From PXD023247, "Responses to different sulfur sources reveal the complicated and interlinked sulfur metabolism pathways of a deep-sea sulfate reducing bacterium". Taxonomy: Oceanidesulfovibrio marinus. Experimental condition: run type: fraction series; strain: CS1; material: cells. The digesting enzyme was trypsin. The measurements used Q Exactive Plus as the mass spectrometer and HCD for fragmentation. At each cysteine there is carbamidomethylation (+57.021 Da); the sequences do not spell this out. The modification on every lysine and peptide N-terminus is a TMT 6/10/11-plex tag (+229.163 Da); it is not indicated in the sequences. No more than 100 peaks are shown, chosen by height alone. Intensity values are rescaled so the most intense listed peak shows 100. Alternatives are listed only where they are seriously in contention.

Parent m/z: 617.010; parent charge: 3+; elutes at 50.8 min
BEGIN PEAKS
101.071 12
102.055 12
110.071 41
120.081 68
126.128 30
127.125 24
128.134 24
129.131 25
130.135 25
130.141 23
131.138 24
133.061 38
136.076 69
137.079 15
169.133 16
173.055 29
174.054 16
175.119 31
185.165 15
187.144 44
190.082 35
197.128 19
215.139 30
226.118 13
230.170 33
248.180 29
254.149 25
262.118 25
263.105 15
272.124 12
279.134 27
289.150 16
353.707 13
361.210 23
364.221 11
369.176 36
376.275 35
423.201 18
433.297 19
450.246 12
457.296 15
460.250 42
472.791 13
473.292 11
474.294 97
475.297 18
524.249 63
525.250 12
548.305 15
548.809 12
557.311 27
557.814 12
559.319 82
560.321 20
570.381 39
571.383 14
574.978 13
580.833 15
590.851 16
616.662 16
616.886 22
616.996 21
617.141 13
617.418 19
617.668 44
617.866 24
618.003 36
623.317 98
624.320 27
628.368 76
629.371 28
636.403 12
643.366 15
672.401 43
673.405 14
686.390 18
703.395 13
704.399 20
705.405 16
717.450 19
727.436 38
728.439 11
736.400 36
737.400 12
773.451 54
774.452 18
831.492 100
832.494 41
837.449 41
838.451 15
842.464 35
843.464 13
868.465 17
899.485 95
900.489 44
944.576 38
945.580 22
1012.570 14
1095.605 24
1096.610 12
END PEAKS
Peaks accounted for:
175.12,y1
423.20,y3
524.25,y4
623.32,y5
736.40,y6
837.45,y7
361.21,b1
474.29,b2
628.37,b4
727.44,b5
842.46,b6
899.49,b7
1012.57,b8
460.25,y4-CH4SO
559.32,y5-CH4SO
672.40,y6-CH4SO
773.45,y7-CH4SO
1095.61,b9-H2O
254.15,internal PGV
272.12,internal GVD
369.18,internal PGVD
230.17,intact tag
126.13,reporter
127.13,reporter
128.13,reporter
129.13,reporter
130.14,reporter
130.14,reporter
131.14,reporter
475.30,b2 iso1
525.25,y4 iso1
560.32,y5-CH4SO iso1
624.32,y5 iso1
629.37,b4 iso1
673.41,y6-CH4SO iso1
728.44,b5 iso1
737.40,y6 iso1
774.45,y7-CH4SO iso1
838.45,y7 iso1
843.46,b6 iso1
900.49,b7 iso1
1096.61,b9-H2O iso1
Candidate sequences:
#1 MLPGVDGLTIVTTM(+15.99)R 99%
Explained intensity: 51%; Cleavages seen: 12 of 14; Neutral mass: 1848.008 Da; Order taken from the database: P3-G4, T13-M14